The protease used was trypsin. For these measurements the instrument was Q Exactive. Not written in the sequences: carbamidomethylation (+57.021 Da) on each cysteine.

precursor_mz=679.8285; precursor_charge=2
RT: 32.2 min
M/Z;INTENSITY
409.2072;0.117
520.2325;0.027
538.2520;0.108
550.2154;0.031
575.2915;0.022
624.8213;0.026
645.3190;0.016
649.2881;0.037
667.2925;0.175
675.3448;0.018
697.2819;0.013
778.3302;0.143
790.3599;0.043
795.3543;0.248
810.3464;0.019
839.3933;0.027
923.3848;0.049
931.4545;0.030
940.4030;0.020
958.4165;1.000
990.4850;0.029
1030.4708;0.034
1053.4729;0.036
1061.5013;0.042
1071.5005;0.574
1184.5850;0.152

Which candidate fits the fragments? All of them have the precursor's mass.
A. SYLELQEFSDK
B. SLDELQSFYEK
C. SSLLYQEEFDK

(C)
b and y ions matched to peaks: 0 for A, 0 for B and 7 for C.

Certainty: almost certain
Annotation: y3 at 409.2072, y4 at 538.2520, y5 at 667.2925, y6 at 795.3543, y7 at 958.4165, y8 at 1071.5005, y9 at 1184.5850, y5-H2O at 649.2881, y6-NH3 at 778.3302, y7-H2O at 940.4030, internal YQEE at 550.2154